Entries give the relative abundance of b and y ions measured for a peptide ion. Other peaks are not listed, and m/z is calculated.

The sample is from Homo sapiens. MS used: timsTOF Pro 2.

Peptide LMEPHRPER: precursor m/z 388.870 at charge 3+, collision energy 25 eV
	347.691 = 704 (y5++)
	396.217 = 778 (y6++)
	401.214 = 1000 (y3+)
	460.738 = 907 (y7++)
	526.259 = 1000 (y8++)
	557.315 = 185 (y4+)
	791.427 = 500 (y6+)

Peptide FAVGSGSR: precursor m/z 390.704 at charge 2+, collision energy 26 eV
	319.172 = 323 (y3+)
	406.204 = 250 (y4+)
	463.226 = 1000 (y5+)
	562.294 = 969 (y6+)
	633.331 = 818 (y7+)

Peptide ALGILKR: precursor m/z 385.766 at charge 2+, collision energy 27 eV
	303.214 = 127 (y2+)
	355.234 = 219 (b4+)
	416.298 = 333 (y3+)
	529.382 = 274 (y4+)
	586.404 = 1000 (y5+)
	699.488 = 321 (y6+)

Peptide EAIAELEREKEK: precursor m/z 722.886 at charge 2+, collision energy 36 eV
	201.087 = 1000 (b2+)
	276.155 = 145 (y2+)
	314.171 = 348 (b3+)
	385.208 = 174 (b4+)
	404.250 = 841 (y3+)
	514.251 = 319 (b5+)
	533.293 = 783 (y4+)
	627.335 = 652 (b6+)
	689.394 = 464 (y5+)
	756.377 = 855 (b7+)
	818.437 = 159 (y6+)
	912.479 = 928 (b8+)
	931.521 = 855 (y7+)
	1060.563 = 855 (y8+)
	1131.600 = 290 (y9+)
	1169.616 = 159 (b10+)
	1298.659 = 449 (b11+)

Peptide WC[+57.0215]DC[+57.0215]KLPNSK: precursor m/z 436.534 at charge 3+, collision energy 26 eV
	234.145 = 281 (y2+)
	343.713 = 526 (y6++)
	348.188 = 659 (y3+)
	423.729 = 385 (y7++)
	445.241 = 1000 (y4+)
	462.144 = 511 (b3+)
	481.242 = 319 (y8++)
	558.325 = 185 (y5+)
	561.258 = 570 (y9++)
	686.420 = 519 (y6+)
	846.450 = 81 (y7+)

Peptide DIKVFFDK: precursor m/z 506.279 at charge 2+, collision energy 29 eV
	262.140 = 1000 (y2+)
	357.213 = 621 (b3+)
	409.208 = 563 (y3+)
	456.282 = 896 (b4+)
	556.277 = 782 (y4+)
	603.350 = 299 (b5+)
	655.345 = 988 (y5+)
	750.419 = 126 (b6+)
	783.440 = 448 (y6+)
	896.524 = 540 (y7+)

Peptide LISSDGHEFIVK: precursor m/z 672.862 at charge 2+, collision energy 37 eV
	506.334 = 224 (y4+)
	516.266 = 1000 (b5+)
	635.376 = 561 (y5+)
	710.347 = 259 (b7+)
	772.435 = 457 (y6+)
	829.457 = 147 (y7+)
	839.389 = 86 (b8+)
	944.484 = 724 (y8+)
	986.458 = 259 (b9+)
	1031.516 = 250 (y9+)
	1099.542 = 310 (b10+)
	1118.548 = 509 (y10+)
	1198.610 = 345 (b11+)

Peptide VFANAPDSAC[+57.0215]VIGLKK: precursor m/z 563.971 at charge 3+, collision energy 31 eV
	275.208 = 118 (y2+)
	432.224 = 435 (b4+)
	445.313 = 129 (y4+)
	488.286 = 506 (y9++)
	503.261 = 765 (b5+)
	558.397 = 659 (y5+)
	594.326 = 1000 (y11++)
	629.845 = 471 (y12++)
	657.466 = 271 (y6+)
	817.496 = 529 (y7+)
	975.566 = 129 (y9+)
	1090.593 = 118 (y10+)
	1187.645 = 800 (y11+)

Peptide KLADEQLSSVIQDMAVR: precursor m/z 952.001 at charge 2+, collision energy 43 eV
	428.250 = 432 (b4+)
	476.265 = 457 (y4+)
	685.352 = 1000 (b6+)
	719.350 = 605 (y6+)
	1071.568 = 815 (b10+)
	1218.651 = 346 (y11+)
	1312.711 = 148 (b12+)

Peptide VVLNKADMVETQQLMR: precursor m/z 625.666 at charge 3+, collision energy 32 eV
	199.144 = 402 (b2+)
	306.159 = 402 (y2+)
	338.184 = 511 (y5++)
	388.708 = 446 (y6++)
	419.243 = 565 (y3+)
	426.271 = 750 (b4+)
	436.239 = 1000 (b8++)
	547.302 = 685 (y4+)
	550.294 = 293 (b10++)
	554.366 = 250 (b5+)
	625.403 = 435 (b6+)
	675.361 = 728 (y5+)
	740.430 = 457 (b7+)
	776.408 = 446 (y6+)
	838.927 = 272 (y14++)
	871.471 = 543 (b8+)
	888.461 = 413 (y15++)
	905.451 = 685 (y7+)
	1004.519 = 413 (y8+)
	1099.582 = 120 (b10+)
	1135.560 = 446 (y9+)
	1250.587 = 630 (y10+)
	1321.624 = 663 (y11+)
	1449.719 = 109 (y12+)

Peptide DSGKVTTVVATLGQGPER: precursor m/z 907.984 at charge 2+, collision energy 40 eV
	458.236 = 338 (y4+)
	588.299 = 591 (b6+)
	643.316 = 930 (y6+)
	689.346 = 324 (b7+)
	756.400 = 563 (y7+)
	788.415 = 747 (b8+)
	857.448 = 310 (y8+)
	928.485 = 155 (y9+)
	958.520 = 1000 (b10+)
	1027.553 = 324 (y10+)
	1126.621 = 324 (y11+)
	1172.652 = 578 (b12+)
	1227.669 = 352 (y12+)
	1229.674 = 141 (b13+)
	1427.785 = 465 (y14+)

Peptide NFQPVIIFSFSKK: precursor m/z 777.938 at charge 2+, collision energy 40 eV
	262.119 = 519 (b2+)
	362.240 = 642 (y3+)
	390.177 = 617 (b3+)
	487.230 = 123 (b4+)
	596.340 = 123 (y5+)
	743.409 = 444 (y6+)
	856.493 = 247 (y7+)
	969.577 = 370 (y8+)
	1068.645 = 136 (y9+)
	1165.698 = 1000 (y10+)

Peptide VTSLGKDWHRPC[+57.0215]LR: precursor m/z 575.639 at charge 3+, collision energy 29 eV
	288.155 = 79 (b3+)
	401.239 = 471 (b4+)
	458.261 = 800 (b5+)
	512.764 = 1000 (b9++)
	512.767 = 257 (y7++)
	545.286 = 514 (y4+)
	570.280 = 186 (y8++)
	634.327 = 400 (y9++)
	639.341 = 521 (b11++)
	662.838 = 221 (y10++)
	719.356 = 86 (b12++)
	762.896 = 343 (y12++)
	813.420 = 293 (y13++)
	838.446 = 93 (y6+)
	1024.526 = 221 (y7+)